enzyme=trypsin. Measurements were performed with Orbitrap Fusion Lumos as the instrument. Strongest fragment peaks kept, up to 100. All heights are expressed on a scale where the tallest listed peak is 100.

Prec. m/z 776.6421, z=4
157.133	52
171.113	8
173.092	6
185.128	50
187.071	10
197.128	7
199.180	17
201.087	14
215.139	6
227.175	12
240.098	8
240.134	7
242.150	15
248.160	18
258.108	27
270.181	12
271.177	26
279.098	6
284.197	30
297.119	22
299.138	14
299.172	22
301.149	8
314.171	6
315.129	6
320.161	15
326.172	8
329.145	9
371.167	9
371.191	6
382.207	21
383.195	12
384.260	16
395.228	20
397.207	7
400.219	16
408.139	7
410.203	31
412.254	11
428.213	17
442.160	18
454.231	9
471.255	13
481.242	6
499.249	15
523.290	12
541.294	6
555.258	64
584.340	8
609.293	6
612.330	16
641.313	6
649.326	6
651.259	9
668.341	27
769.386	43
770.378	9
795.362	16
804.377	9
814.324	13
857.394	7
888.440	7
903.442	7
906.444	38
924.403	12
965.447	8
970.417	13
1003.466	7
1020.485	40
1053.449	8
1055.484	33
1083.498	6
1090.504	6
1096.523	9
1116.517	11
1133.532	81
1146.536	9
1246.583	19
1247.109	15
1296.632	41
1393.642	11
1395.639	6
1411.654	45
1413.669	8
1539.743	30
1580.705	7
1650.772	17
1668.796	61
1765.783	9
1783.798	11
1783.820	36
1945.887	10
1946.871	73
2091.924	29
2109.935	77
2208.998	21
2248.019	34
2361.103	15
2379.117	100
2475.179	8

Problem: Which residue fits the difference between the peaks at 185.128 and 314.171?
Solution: A gap of 129.043 fits glutamate (E), residue mass 129.043.

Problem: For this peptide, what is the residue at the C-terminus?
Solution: Lysine [K].

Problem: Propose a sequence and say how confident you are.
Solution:
1. IAEGAGLILGVYYDEKDYLNHTIC(cam)FTK	0.98

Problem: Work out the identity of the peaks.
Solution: a2 at 157.133, internal-GL at 171.113, internal-AE-CO at 173.092, b2 at 185.128, internal-EG at 187.071, internal-TI-H2O at 197.128, internal-LI-CO at 199.180, internal-AE at 201.087, internal-TI at 215.139, internal-LI at 227.175, internal-AEG-H2O at 240.098, internal-AGL at 242.150, y2 at 248.160, internal-AEG at 258.108, internal-LGV at 270.181, internal-YD at 279.098, internal-GLI at 284.197, internal-GAGL at 299.172, b3 at 314.171, internal-EGAG at 315.129, internal-GVY at 320.161, internal-AEGA at 329.145, b4 at 371.191, y3 at 395.228, internal-YDE at 408.139, internal-YYD at 442.160, a6 at 471.255, b6-H2O at 481.242, b6 at 499.249, y4 at 555.258, a7 at 584.340, b7 at 612.330, y5 at 668.341, y6 at 769.386, y12(2+) at 770.378, y7-H2O at 888.440, y7 at 906.444, y15-NH3(2+) at 965.447, y8-NH3 at 1003.466, y8 at 1020.485, y16(2+) at 1055.484, y18(2+) at 1133.532, y20(2+) at 1246.583, y10 at 1296.632, y11-H2O at 1393.642, y11 at 1411.654, y12 at 1539.743, y13-H2O at 1650.772, y13 at 1668.796, y14-H2O at 1765.783, y14 at 1783.820, y15 at 1946.871, y16-H2O at 2091.924, y16 at 2109.935, y17 at 2208.998, y18-H2O at 2248.019, y19-H2O at 2361.103, y19 at 2379.117, y20-NH3 at 2475.179

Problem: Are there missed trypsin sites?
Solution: Yes, 1; the enzyme did not cut after K16.

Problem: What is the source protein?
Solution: Cytosol aminopeptidase (g.25466, A0A1B6F785, Cuerna arida), residues 52 to 78.

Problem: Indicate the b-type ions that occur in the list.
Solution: b2, b3, b4, b6 and b7.

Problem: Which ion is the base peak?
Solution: m/z 2379.117 corresponds to y19, i.e. the last 19 residues (LGVYYDEKDYLNHTICFTK), charge 1+.